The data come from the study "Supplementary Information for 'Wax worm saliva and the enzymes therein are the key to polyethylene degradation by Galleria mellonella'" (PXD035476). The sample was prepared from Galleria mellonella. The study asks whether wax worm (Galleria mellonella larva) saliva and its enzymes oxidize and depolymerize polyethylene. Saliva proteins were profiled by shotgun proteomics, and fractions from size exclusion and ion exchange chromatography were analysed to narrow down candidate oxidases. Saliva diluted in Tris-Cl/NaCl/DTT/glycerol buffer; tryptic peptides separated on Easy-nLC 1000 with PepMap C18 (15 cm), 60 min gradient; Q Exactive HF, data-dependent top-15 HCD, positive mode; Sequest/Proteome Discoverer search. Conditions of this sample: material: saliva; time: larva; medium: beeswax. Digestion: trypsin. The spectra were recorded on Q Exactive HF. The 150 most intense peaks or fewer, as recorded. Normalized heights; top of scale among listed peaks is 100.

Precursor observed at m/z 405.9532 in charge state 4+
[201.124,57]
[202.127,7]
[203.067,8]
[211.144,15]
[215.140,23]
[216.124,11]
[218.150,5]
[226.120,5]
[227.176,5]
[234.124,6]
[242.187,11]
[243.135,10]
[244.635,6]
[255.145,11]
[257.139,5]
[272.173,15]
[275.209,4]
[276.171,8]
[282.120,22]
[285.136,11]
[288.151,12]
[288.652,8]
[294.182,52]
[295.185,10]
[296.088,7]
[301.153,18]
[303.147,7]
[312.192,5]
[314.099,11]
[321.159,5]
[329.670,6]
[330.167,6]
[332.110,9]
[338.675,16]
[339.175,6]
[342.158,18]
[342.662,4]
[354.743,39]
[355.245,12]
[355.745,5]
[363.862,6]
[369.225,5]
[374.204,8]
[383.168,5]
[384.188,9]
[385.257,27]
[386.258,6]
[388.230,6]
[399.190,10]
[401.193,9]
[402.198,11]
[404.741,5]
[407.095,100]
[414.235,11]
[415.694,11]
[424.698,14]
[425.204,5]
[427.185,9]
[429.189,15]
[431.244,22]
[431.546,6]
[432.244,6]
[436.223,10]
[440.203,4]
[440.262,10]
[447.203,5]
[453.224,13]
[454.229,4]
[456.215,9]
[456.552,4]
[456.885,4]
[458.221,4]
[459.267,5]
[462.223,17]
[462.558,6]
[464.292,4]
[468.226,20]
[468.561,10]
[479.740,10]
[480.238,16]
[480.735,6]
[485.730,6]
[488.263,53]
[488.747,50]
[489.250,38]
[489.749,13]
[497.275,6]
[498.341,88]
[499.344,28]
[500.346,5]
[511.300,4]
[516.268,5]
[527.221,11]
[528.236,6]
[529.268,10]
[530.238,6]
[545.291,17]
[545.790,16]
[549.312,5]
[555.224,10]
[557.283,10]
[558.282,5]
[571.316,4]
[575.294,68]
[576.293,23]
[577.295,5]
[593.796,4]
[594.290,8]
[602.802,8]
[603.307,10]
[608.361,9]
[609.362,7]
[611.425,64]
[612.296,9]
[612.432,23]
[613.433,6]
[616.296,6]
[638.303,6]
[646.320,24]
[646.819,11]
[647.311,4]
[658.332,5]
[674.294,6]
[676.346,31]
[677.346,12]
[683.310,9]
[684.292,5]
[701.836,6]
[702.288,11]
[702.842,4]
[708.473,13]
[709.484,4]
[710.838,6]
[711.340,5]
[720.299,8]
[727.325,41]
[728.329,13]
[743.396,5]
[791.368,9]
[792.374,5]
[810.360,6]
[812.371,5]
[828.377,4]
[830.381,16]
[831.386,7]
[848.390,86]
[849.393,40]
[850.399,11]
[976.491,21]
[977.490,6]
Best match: SLESDLKGDTSGHFK (99%)
Chemical formula: C69H109N19O26; Share of listed intensity explained: 55%; Cleavages seen: 12 of 14; Measured neutral mass: 1619.784 Da; Residues the ladder does not order: S1-L2, F14-K15
What each peak is: 294.182 is y2 | 431.244 is y3 | 216.124 is y3++ | 488.263 is y4 | 244.635 is y4++ | 575.294 is y5 | 288.151 is y5++ | 676.346 is y6 | 338.675 is y6++ | 226.120 is y6+++ | 791.368 is y7 | 848.390 is y8 | 424.698 is y8++ | 976.491 is y9 | 488.747 is y9++ | 545.291 is y10++ | 363.862 is y10+++ | 602.802 is y11++ | 646.320 is y12++ | 710.838 is y13++ | 201.124 is b2 | 330.167 is b3 | 276.171 is y2-H2O | 557.283 is y5-H2O | 658.332 is y6-H2O | 329.670 is y6-H2O++ | 830.381 is y8-H2O | 415.694 is y8-H2O++ | 479.740 is y9-H2O++ | 480.238 is y9-NH3++ | 593.796 is y11-H2O++ | 594.290 is y11-NH3++ | 701.836 is y13-H2O++ | 399.190 is b4-H2O | 203.067 is int(SD) | 215.140 is int(LE-CO) | 242.187 is int(LK) | 243.135 is int(LE) | 257.139 is int(HF-CO) | 282.120 is int(SGH) | 285.136 is int(HF) | 301.153 is int(KGD) | 314.099 is int(ESD-H2O) | 332.110 is int(ESD) | 342.158 is int(GHF) | 383.168 is int(TSGH) | 402.198 is int(KGDT) | 414.235 is int(DLKG) | 429.189 is int(SGHF) | 202.127 is b2 M+1 | 288.652 is y5++ M+1 | 295.185 is y2 M+1 | 339.175 is y6++ M+1 | 425.204 is y8++ M+1 | 432.244 is y3 M+1 | 480.735 is y9-NH3++ M+1 | 489.250 is y9++ M+1 | 489.749 is y9++ M+2 | 545.790 is y10++ M+1 | 558.282 is y5-H2O M+1 | 576.293 is y5 M+1 | 577.295 is y5 M+2 | 603.307 is y11++ M+1 | 646.819 is y12++ M+1 | 677.346 is y6 M+1 | 711.340 is y13++ M+1 | 792.374 is y7 M+1 | 831.386 is y8-H2O M+1 | 849.393 is y8 M+1 | 850.399 is y8 M+2 | 977.490 is y9 M+1
Likely interfering peptide: TPIIIPR (2+), giving 272.173 is y2 | 312.192 is b3 | 385.257 is y3 | 498.341 is y4 | 611.425 is y5